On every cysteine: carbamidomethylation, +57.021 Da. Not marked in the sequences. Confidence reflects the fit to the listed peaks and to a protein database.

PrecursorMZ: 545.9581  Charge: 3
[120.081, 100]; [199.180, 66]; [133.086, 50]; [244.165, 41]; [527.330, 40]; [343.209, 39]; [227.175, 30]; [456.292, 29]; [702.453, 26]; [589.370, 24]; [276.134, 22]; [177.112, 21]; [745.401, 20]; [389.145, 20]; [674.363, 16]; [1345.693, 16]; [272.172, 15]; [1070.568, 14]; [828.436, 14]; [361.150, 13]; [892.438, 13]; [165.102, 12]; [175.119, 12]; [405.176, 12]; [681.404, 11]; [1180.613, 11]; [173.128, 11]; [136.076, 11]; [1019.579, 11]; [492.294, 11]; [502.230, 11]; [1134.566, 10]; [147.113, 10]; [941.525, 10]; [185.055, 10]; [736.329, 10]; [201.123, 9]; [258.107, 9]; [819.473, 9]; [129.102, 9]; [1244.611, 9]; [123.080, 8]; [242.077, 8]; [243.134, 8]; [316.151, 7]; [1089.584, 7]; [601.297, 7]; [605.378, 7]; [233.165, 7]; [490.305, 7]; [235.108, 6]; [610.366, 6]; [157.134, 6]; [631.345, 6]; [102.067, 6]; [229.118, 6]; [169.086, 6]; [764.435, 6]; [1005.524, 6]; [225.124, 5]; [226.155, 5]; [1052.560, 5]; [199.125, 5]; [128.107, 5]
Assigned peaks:
| m/z | ion |
|---|---|
| 175.119 | y1 |
| 272.172 | y2 |
| 343.209 | y3 |
| 456.292 | y4 |
| 527.330 | y5 |
| 674.363 | y6 |
| 745.401 | y7 |
| 892.438 | y8 |
| 1005.524 | y9 |
| 1134.566 | y10 |
| 227.175 | b2 |
| 631.345 | b5 |
| 610.366 | y6-64 |
| 681.404 | y7-64 |
| 828.436 | y8-64 |
| 941.525 | y9-64 |
| 1070.568 | y10-64 |
| 1244.611 | y11-18 |
| 1345.693 | y12-64 |
| 199.180 | a2 |
| 225.124 | int(EL-18) |
| 243.134 | int(EL) |
| 258.107 | int(QE) |
| 276.134 | int(FQ) |
| 405.176 | int(FQE) |
| 120.081 | immonium F |
Suggested sequence: LLFQELM(ox)AM(ox)AIAPR
Probability: 0.99
Mods: oxidation on M7 and oxidation on M9
Monoisotopic mass: 1634.8524 Da
Intensity explained: 55%
Backbone bonds with an ion: 11 of 13
Neutral mass: 1634.852 Da
Order not fixed by the main ion series: F3-Q4

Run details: The material is from Nicotiana benthamiana. The protein sample was treated with trypsin for digestion. Where isotope peaks gave a fragment's charge, it was converted to its singly charged m/z.